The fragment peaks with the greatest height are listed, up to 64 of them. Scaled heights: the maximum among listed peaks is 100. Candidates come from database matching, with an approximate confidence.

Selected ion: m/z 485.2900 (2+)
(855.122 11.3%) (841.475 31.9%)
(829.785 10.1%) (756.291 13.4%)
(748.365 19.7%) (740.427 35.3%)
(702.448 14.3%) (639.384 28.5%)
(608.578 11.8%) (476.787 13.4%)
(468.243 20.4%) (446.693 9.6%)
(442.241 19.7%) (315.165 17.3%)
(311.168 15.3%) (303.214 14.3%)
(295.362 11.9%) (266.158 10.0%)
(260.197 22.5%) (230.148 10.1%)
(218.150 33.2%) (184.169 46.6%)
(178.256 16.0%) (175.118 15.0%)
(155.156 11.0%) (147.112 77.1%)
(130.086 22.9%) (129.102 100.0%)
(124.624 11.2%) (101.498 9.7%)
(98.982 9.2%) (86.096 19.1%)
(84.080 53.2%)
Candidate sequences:
- KTTPNPIAK: 99%
Modified residues: none; Chemical formula: C43H76N12O13; Share of listed intensity explained: 56%; Bonds covered: 5 of 8; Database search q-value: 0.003; Peptide ends: one end was not made by the enzyme; Stretches of unproven order: P4-I7
Peak labels: 129.102 y1-H2O | 147.112 y1 | 84.080 immonium K-NH3 | 740.427 y7 | 218.150 y2 | 841.475 y8 | 639.384 y6 | 130.086 y1-NH3 | 86.096 immonium L/I | 311.168 b6-H2O 2+ | 230.148 b2

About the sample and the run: Recorded for this sample: organism: Saccharomyces cerevisiae. Proteins were cut into peptides with trypsin. These are HCD spectra.